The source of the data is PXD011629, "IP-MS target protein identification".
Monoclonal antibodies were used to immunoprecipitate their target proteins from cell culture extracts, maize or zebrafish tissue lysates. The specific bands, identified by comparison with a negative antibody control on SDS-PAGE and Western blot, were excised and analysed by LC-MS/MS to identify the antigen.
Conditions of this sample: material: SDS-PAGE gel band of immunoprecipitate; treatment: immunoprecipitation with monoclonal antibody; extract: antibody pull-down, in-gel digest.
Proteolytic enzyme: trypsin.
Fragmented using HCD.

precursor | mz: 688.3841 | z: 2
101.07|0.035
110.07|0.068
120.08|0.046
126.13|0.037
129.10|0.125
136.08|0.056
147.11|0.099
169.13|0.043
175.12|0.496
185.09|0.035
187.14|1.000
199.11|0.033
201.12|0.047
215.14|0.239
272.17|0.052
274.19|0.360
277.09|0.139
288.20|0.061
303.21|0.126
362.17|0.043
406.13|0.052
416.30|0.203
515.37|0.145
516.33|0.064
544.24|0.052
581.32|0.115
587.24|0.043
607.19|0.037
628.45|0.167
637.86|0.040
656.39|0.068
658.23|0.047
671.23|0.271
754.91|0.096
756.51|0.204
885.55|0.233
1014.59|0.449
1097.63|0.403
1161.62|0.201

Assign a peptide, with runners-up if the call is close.
TIM[Oxidation]EEQLVLKR (99%)

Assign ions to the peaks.
Imm-Q at 101.07; y1 at 175.12; a2 at 187.14; b2 at 215.14; int(M[Oxidation]E) at 277.09; y2 at 303.21; b3 at 362.17; int(M[Oxidation]EE) at 406.13; y3 at 416.30; y4 at 515.37; y9++ at 581.32; y5 at 628.45; y10++ at 637.86; prec-CH4SO++ at 656.39; y6 at 756.51; y7 at 885.55; y8 at 1014.59; y9-CH4SO at 1097.63; y9 at 1161.62